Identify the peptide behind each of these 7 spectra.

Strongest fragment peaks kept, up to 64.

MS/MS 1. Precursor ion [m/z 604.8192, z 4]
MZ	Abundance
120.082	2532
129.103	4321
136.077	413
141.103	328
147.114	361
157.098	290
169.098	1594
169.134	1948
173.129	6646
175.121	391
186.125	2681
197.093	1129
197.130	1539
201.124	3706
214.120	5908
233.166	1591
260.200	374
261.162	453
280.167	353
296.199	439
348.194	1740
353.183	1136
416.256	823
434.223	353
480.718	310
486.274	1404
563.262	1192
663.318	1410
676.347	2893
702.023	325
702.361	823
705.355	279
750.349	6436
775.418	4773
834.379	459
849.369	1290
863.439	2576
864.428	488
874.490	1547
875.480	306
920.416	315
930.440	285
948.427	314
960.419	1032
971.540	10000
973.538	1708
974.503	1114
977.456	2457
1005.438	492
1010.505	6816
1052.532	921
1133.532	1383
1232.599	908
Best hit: VNVGVGAYRDDNGKPVVLEC(cam)VR
Confidence: 90%
Formula: C103H170N32O33S
Peaks accounted for: {"971.54": "y8", "214.12": "b2", "775.42": "y6", "676.35": "y5", "186.13": "a2", "874.49": "y7", "486.27": "y8 2+", "563.26": "y4", "353.18": "b4-NH3", "197.09": "b2-NH3", "974.50": "y17 2+", "1052.53": "y19 2+", "296.20": "internal PVV", "136.08": "immonium Y", "175.12": "y1", "434.22": "y3", "702.02": "y19 3+"}

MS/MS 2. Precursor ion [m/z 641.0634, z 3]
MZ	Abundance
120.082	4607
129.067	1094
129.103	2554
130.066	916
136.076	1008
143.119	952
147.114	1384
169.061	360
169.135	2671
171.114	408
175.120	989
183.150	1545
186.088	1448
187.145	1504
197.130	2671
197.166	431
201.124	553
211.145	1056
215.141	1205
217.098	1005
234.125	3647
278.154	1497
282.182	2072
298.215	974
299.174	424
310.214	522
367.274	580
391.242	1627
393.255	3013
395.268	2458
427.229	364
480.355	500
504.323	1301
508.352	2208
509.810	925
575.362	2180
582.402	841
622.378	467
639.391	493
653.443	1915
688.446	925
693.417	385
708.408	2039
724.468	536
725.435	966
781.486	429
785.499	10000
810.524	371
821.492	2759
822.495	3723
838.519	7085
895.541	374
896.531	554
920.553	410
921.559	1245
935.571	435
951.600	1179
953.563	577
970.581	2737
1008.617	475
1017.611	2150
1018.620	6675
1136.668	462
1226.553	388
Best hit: KVAILGAAGGIGQPLALLMK
Confidence: 99%
Formula: C88H157N23O22S
Peaks accounted for: {"785.50": "y7", "838.52": "b10", "393.26": "y7 2+", "821.49": "b10-NH3", "970.58": "y9", "129.10": "y1-H2O", "395.27": "b4-NH3", "508.35": "b5-NH3", "575.36": "y5", "282.18": "b3-NH3", "653.44": "b7", "391.24": "y3", "278.15": "y2", "186.09": "internal GQ", "147.11": "y1", "504.32": "y4", "951.60": "b11", "129.07": "internal GA", "211.15": "b2-NH3", "298.22": "internal AIL", "143.12": "internal VA-CO", "688.45": "y6", "582.40": "b6", "953.56": "y9-NH3", "896.53": "y8-NH3", "724.47": "b8", "639.39": "internal PLALLM", "1008.62": "b12", "1136.67": "b13", "781.49": "b9", "299.17": "internal IGQ", "171.11": "internal VA", "810.52": "a10"}

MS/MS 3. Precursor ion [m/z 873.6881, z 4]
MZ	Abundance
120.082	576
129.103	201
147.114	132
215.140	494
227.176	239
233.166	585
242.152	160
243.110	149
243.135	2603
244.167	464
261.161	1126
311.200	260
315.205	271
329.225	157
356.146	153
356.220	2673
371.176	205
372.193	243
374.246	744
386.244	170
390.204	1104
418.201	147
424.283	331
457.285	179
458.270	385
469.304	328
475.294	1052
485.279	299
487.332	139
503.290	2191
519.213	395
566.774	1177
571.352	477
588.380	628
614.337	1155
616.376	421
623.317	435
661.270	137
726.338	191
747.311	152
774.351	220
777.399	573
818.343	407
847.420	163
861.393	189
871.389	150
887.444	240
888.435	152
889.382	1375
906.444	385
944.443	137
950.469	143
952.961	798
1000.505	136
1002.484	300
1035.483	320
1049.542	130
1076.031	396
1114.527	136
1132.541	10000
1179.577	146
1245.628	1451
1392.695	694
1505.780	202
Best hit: M(ox)VQNGDILLQNVFVPDEDRLPGVNSFQDTSK
Confidence: 90%
Formula: C151H239N41O52S
Peaks accounted for: {"952.96": "y17 2+", "120.08": "immonium F", "1076.03": "y19 2+", "1002.48": "y18 2+", "887.44": "b8", "774.35": "b7", "129.10": "y1-H2O", "1179.58": "y11", "661.27": "b6", "944.44": "y17-NH3 2+", "147.11": "y1"}

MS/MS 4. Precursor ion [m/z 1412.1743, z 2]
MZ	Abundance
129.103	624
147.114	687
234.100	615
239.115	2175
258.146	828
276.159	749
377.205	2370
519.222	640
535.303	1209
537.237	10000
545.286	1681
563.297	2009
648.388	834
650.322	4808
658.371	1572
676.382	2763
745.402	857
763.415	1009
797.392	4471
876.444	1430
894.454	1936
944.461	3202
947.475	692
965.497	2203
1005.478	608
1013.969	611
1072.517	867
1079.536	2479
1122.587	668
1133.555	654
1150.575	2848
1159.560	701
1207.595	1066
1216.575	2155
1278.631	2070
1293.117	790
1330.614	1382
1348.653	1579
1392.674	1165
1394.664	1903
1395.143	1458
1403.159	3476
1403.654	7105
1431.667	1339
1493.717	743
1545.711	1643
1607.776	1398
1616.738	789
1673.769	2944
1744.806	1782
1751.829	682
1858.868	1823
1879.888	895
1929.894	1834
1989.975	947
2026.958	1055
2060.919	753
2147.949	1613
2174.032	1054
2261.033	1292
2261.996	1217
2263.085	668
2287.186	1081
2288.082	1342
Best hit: HTGPGILSMANAGANTNGSQFFIC(cam)TEK
Confidence: 99%
Formula: C120H187N35O40S2
Peaks accounted for: {"537.24": "y4", "1403.65": "p-NH3 2+", "650.32": "y5", "797.39": "y6", "1403.16": "p-H2O 2+", "944.46": "y7", "1673.77": "y15", "1150.58": "b12", "676.38": "b7", "1079.54": "b11", "377.21": "y3", "965.50": "b10", "239.12": "b2", "1216.58": "y10", "1278.63": "b14", "563.30": "b6", "894.45": "b9", "1929.89": "y18", "1858.87": "y17", "1744.81": "y16", "545.29": "b6-H2O", "1545.71": "y13", "2147.95": "y20", "658.37": "b7-H2O", "876.44": "b9-H2O", "1607.78": "b17", "1330.61": "y11", "1431.67": "y12", "2261.03": "y21", "535.30": "a6", "1392.67": "b15", "1207.60": "b13", "2026.96": "b21", "2174.03": "b22", "763.42": "b8", "1879.89": "b20", "1072.52": "y8", "745.40": "b8-H2O", "648.39": "a7", "258.15": "y2-H2O", "1293.12": "y25 2+", "1616.74": "y14", "2060.92": "y19", "276.16": "y2", "1493.72": "b16", "1159.56": "y9", "947.48": "b10-H2O", "147.11": "y1", "1751.83": "b19", "1122.59": "a12", "1133.56": "b12-NH3", "519.22": "y4-H2O", "129.10": "y1-H2O", "1013.97": "b21 2+", "1005.48": "b21-NH3 2+"}

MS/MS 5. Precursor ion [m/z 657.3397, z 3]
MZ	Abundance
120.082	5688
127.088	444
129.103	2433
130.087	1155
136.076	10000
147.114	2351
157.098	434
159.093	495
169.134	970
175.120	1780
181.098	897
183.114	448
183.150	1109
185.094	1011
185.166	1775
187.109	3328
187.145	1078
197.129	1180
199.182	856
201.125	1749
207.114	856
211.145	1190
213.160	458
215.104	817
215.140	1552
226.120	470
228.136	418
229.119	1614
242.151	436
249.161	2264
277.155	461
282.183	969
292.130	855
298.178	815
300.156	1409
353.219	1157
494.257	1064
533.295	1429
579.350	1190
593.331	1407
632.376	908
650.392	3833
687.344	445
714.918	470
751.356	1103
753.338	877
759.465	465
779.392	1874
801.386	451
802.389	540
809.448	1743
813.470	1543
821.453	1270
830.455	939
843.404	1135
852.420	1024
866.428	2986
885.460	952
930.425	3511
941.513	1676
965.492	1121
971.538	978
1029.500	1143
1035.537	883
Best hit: SPLPIAAYQVSGEYSM(ox)IK
Confidence: 99%
Formula: C89H140N20O28S
Peaks accounted for: {"136.08": "immonium Y", "650.39": "b7", "930.43": "y8", "866.43": "y8-CH4SO", "129.10": "y1-H2O", "147.11": "y1", "779.39": "y14-H2O 2+", "941.51": "b9", "813.47": "b8", "593.33": "y5-CH4SO", "579.35": "b6", "353.22": "internal PIAA", "130.09": "y1-NH3", "1029.50": "y9", "843.40": "y7", "494.26": "y4", "185.09": "b2", "282.18": "internal PIA", "632.38": "b7-H2O", "298.18": "b3", "157.10": "a2"}

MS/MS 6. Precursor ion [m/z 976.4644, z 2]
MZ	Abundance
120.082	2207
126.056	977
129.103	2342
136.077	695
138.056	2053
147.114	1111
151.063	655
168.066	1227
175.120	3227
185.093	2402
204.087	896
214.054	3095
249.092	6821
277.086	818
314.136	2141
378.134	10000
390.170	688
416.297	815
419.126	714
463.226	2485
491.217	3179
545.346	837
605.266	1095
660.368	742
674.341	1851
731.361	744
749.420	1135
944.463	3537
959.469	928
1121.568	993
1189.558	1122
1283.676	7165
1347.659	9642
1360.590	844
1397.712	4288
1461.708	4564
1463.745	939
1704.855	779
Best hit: TM(ox)EINPENSIM(ox)DELRK
Confidence: 99%
Formula: C79H134N22O31S2
Peaks accounted for: {"378.13": "b3", "1347.66": "y11", "249.09": "b2", "1461.71": "y12", "1397.71": "y12-CH4SO", "944.46": "p-CH4SO 2+", "491.22": "b4", "463.23": "a4", "185.09": "b2-CH4SO", "129.10": "y1-H2O", "314.14": "b3-CH4SO", "674.34": "y11 2+", "147.11": "y1", "605.27": "b5", "1121.57": "y9", "545.35": "y4", "277.09": "internal M(ox)E", "416.30": "y3", "731.36": "y12 2+", "660.37": "y5", "390.17": "internal M(ox)EI"}

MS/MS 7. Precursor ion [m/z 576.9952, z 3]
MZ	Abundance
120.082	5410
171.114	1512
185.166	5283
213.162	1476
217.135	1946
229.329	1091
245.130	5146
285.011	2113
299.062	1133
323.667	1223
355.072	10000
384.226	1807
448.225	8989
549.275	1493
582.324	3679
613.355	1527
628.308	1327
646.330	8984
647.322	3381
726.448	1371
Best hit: LVEITGIPFLPTPM(ox)GK
Confidence: 90%
Formula: C81H133N17O22S
Peaks accounted for: {"448.23": "y4", "646.33": "y6", "120.08": "immonium F", "185.17": "a2", "245.13": "internal PF", "217.14": "internal PF-CO", "384.23": "y4-CH4SO", "613.36": "b6", "171.11": "internal GI", "549.28": "y5", "213.16": "b2", "726.45": "b7", "628.31": "y6-H2O", "323.67": "y6 2+"}

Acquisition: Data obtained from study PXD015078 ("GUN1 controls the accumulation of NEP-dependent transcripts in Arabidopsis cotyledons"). Sampled organism(s): Arabidopsis thaliana. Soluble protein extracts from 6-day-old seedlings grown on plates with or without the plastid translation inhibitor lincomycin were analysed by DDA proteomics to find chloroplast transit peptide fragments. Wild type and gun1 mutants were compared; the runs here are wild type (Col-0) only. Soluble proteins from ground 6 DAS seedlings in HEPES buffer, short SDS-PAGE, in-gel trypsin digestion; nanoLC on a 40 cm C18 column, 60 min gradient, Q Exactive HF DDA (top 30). Proteolytic enzyme: trypsin.